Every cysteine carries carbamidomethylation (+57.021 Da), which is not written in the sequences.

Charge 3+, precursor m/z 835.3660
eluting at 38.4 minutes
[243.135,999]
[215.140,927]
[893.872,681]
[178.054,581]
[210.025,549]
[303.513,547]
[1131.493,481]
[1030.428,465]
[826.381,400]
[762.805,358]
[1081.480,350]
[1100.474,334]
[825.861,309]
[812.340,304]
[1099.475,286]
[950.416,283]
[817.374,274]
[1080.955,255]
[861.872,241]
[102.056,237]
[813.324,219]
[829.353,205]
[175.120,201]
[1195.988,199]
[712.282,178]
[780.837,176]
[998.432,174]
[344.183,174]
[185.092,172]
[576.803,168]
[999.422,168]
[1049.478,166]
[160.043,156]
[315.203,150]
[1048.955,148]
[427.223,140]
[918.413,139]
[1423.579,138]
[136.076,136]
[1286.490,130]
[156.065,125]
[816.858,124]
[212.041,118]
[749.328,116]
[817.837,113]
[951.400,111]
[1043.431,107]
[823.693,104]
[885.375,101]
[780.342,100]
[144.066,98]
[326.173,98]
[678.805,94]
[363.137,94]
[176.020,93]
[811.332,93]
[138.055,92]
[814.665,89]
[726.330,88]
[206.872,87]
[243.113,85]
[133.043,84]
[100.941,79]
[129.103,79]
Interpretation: LETTCIYVTHDQTEAM(+15.99)TM(+15.99)GDR
Match probability: 99%
Alternatives: n/a
PTMs: oxidation on M16 and oxidation on M18 | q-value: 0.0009 | Observed mass: 2503.076 Da | Residues whose order the peaks leave open: D11-Q12, T13-E14, A15-D20
Matched peaks:
[243.135,999] <b2>
[215.140,927] <a2>
[893.872,681] <y15^2>
[178.054,581] <?>
[210.025,549] <?>
[303.513,547] <?>
[1131.493,481] <y19^2>
[1030.428,465] <y17^2>
[826.381,400] <?>
[762.805,358] <y13^2>
[1081.480,350] <?>
[1100.474,334] <?>
[825.861,309] <?>
[812.340,304] <y14^2>
[1099.475,286] <b19-NH3^2>
[950.416,283] <y16^2>
[817.374,274] <?>
[1080.955,255] <y18^2>
[861.872,241] <y15-CH4SO^2>
[102.056,237] <imm. E>
[813.324,219] <y7>
[829.353,205] <precursor-H2O^3>
[175.120,201] <y1>
[1195.988,199] <y20^2>
[712.282,178] <y12^2>
[780.837,176] <y14-CH4SO^2 13C>
[998.432,174] <y17-CH4SO^2>
[344.183,174] <b3>
[185.092,172] <?>
[576.803,168] <?>
[999.422,168] <?>
[1049.478,166] <?>
[160.043,156] <?>
[315.203,150] <?>
[1048.955,148] <y18-CH4SO^2>
[427.223,140] <b4-H2O>
[918.413,139] <y16-CH4SO^2>
[1423.579,138] <y12>
[136.076,136] <imm. Y>
[1286.490,130] <y11>
[156.065,125] <?>
[816.858,124] <?>
[212.041,118] <?>
[749.328,116] <y7-CH4SO>
[817.837,113] <?>
[951.400,111] <?>
[1043.431,107] <y9>
[823.693,104] <?>
[885.375,101] <y15-NH3^2>
[780.342,100] <y14-CH4SO^2>
[144.066,98] <?>
[326.173,98] <b3-H2O>
[678.805,94] <?>
[363.137,94] <y6-NH3^2>
[176.020,93] <?>
[811.332,93] <?>
[138.055,92] <?>
[814.665,89] <?>
[726.330,88] <?>
[206.872,87] <?>
[243.113,85] <?>
[133.043,84] <imm. C(cam)>
[100.941,79] <?>
[129.103,79] <?>

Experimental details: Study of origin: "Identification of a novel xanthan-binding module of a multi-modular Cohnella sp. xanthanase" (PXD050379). Species: Cohnella sp. Experimental condition: strain: 56 VKM B-36720; genome: JAZDQE000000000; material: culture supernatant (secretome); extract: in-gel tryptic digest. The peptides come from proteins digested with trypsin. Instrument and fragmentation method: Q Exactive HF, HCD.